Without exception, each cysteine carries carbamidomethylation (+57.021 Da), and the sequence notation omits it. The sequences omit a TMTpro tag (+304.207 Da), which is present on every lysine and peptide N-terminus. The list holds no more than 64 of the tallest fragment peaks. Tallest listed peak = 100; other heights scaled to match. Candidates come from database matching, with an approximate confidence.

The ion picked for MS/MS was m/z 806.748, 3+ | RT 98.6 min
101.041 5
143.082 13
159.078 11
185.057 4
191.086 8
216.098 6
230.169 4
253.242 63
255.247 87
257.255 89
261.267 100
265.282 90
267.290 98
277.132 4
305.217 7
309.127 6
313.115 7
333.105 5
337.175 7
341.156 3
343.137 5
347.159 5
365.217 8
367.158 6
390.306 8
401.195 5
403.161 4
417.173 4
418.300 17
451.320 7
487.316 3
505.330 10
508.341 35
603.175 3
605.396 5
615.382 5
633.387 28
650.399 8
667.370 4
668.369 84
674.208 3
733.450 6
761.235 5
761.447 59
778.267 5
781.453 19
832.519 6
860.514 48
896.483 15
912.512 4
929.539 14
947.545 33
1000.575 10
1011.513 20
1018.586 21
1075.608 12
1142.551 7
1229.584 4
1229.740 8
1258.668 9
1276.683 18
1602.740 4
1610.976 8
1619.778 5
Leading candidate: ISQQVSAGNSMDDICGK (0.99)
Modified residues: only the fixed ones
Calculated monoisotopic mass: 2417.2176 Da
Matched intensity: 44%
Backbone bonds with an ion: 16 of 16
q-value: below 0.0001
From protein: Mannose-6-phosphate isomerase (Mpi, G3I837)
Location: 220-236
Organism: Cricetulus griseus
Annotated peaks: 159.08 = internal-SA, 216.10 = internal-SQ, 305.22 = tag ion, 390.31 = a1, 418.30 = b1, 451.32 = y1, 487.32 = b2-18, 505.33 = b2, 508.34 = y2, 605.40 = a3, 615.38 = b3-18, 633.39 = b3, 668.37 = y3, 733.45 = a4, 761.45 = b4, 781.45 = y4, 832.52 = a5, 860.51 = b5, 896.48 = y5, 929.54 = b6-18, 947.55 = b6, 1000.58 = b7-18, 1011.51 = y6, 1018.59 = b7, 1075.61 = b8, 1142.55 = y7, 1229.58 = y8, 1258.67 = b10-18, 1276.68 = b10, 1619.78 = b13-18

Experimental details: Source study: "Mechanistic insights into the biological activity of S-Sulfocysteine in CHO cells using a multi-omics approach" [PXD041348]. Sample: Cricetulus griseus. The sample: run type: fraction series; strain: CHO-K1 GS; material: cells; extract: tryptic peptides, high pH reversed-phase fraction; fraction: fraction 3. The digestion used trypsin. Mass spectrometer: timsTOF Pro.